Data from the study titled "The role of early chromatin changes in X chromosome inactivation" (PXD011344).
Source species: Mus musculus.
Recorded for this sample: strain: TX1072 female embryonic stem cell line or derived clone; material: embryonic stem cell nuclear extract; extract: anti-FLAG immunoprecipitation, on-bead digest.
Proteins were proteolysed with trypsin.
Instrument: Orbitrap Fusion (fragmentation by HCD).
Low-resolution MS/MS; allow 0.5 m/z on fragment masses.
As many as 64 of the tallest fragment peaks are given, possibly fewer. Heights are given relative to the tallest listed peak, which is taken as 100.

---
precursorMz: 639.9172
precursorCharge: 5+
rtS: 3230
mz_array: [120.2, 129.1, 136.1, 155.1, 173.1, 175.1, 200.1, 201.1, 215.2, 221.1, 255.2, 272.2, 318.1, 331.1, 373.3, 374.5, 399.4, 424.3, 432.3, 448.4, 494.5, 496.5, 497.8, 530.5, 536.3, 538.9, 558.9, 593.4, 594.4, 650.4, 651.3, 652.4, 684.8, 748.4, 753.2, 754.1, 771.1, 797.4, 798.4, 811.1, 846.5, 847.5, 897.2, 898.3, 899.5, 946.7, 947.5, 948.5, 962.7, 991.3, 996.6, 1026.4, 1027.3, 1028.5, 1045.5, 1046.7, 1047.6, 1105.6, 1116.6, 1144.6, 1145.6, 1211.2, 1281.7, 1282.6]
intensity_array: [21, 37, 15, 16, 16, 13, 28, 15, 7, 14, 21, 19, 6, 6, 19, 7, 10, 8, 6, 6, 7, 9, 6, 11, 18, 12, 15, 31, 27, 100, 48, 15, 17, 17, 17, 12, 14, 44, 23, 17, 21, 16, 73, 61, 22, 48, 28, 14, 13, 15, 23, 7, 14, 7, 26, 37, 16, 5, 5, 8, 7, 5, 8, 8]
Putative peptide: AGAMTSQKDTLTVVTADHSHVFTFGGYTPR [0.99]
Modified residues: none | Intensity explained: 62% | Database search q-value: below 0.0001 | Precursor neutral mass: 3194.550 Da | Order taken from the database: A1-G2, S6-K8, D9-T10, T12-V13, D17-S19, F22-T23
Peak assignments: 120.2 [imm(F)], 129.1 [b2], 136.1 [imm(Y)], 175.1 [y1], 200.1 [b3], 255.2 [y2-17], 272.2 [y2], 331.1 [b4], 373.3 [y3], 399.4 [y7(2+)], 432.3 [b5], 496.5 [b10(2+)], 536.3 [y4], 593.4 [y5], 650.4 [y6], 651.3 [y6 M+1], 684.8 [b20(3+) or y12(2+)], 753.2 [b15(2+) or y13(2+)], 797.4 [y7], 798.4 [y7 M+1], 811.1 [y14(2+)], 846.5 [y15(2+)], 897.2 [y16(2+)], 946.7 [y17(2+)], 1026.4 [b20(2+)], 1045.5 [y9], 1046.7 [y19(2+)], 1144.6 [y10], 1145.6 [y10 M+1], 1211.2 [y22(2+)], 1281.7 [y11], 1282.6 [y11 M+1]